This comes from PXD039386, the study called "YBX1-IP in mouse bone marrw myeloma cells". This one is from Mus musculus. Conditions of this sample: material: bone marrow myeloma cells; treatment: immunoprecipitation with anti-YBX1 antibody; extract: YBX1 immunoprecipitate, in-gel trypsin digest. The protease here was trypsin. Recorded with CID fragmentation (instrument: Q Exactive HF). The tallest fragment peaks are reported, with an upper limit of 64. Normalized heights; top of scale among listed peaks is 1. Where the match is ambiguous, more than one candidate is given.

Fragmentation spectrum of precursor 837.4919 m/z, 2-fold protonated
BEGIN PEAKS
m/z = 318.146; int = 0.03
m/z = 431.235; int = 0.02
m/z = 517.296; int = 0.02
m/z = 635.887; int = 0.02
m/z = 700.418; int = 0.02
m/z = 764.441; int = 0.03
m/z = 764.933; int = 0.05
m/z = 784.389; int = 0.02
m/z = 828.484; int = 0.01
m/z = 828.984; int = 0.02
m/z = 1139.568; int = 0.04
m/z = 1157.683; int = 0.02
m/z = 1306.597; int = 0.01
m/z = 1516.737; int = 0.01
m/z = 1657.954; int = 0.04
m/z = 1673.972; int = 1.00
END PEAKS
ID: ALEVIRPAH(cam)ILQEK
Match probability: 20%
Not ruled out: (cam)-ALEVIRPAHILQEK 10%; ALE(cam)VIRPAHILQEK 5%
Too few site-determining ions to place the modification firmly.
Explained peaks (first sequence):
BEGIN PEAKS
m/z = 318.146; int = 0.03; ann = ?
m/z = 431.235; int = 0.02; ann = ?
m/z = 517.296; int = 0.02; ann = y4
m/z = 635.887; int = 0.02; ann = b11²⁺
m/z = 700.418; int = 0.02; ann = ?
m/z = 764.441; int = 0.03; ann = b13²⁺
m/z = 764.933; int = 0.05; ann = ?
m/z = 784.389; int = 0.02; ann = ?
m/z = 828.484; int = 0.01; ann = p-H2O²⁺
m/z = 828.984; int = 0.02; ann = p-NH3²⁺
m/z = 1139.568; int = 0.04; ann = ?
m/z = 1157.683; int = 0.02; ann = b10
m/z = 1306.597; int = 0.01; ann = ?
m/z = 1516.737; int = 0.01; ann = ?
m/z = 1657.954; int = 0.04; ann = ?
m/z = 1673.972; int = 1.00; ann = p
END PEAKS